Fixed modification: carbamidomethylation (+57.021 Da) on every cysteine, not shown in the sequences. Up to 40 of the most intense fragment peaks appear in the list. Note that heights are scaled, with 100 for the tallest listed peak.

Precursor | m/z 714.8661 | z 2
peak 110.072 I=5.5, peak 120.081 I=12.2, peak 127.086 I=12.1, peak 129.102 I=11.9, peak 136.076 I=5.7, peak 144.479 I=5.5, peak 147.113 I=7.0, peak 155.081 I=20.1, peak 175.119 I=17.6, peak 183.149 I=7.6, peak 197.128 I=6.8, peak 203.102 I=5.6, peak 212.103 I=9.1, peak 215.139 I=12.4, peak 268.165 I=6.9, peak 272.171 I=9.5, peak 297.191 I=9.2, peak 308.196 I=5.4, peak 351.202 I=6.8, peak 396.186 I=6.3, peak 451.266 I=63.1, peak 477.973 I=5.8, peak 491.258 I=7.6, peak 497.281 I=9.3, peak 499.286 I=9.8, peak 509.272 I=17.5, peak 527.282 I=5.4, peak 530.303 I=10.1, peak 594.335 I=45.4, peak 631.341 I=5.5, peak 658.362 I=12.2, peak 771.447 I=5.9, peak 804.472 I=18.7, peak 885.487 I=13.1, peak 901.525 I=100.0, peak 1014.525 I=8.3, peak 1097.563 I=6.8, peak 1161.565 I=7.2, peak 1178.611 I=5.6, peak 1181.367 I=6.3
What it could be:
1. GPLM[Oxidation]ENLQNQLR	99%
Formula: C59H101N19O20S; Mass error: -1.0 ppm; Backbone bonds with an ion: 8 of 11; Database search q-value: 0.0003; Protein match: 60s ribosomal protein l10 (A0A0F7SYR7); Residues: 204-215; Taxon: Phaffia rhodozyma; Observed mass: 1427.718 Da
Interpreted peaks:
127.086 a2
155.081 b2
175.119 y1
268.165 b3
351.202 b4-CH4SO
530.303 y4
658.362 y5
771.447 y6
885.487 y7
1014.525 y8
1097.563 y9-CH4SO
1161.565 y9
Probably co-isolated: TTGGPLPPLPPPQR, 2+, precursor 714.41. Ions: b2 203.102, y4 497.281, b6 527.282, y5 594.335, y7 804.472, y8 901.525

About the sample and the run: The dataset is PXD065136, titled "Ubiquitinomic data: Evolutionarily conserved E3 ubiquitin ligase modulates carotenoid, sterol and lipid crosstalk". Organism: Phaffia rhodozyma. Sample details: strain: CBS 6938; material: cells; time: 12 h culture; extract: K-ε-GG ubiquitin remnant peptide enrichment. Protease used: trypsin. Fragment spectra were generated by HCD and measured on Q Exactive HF-X.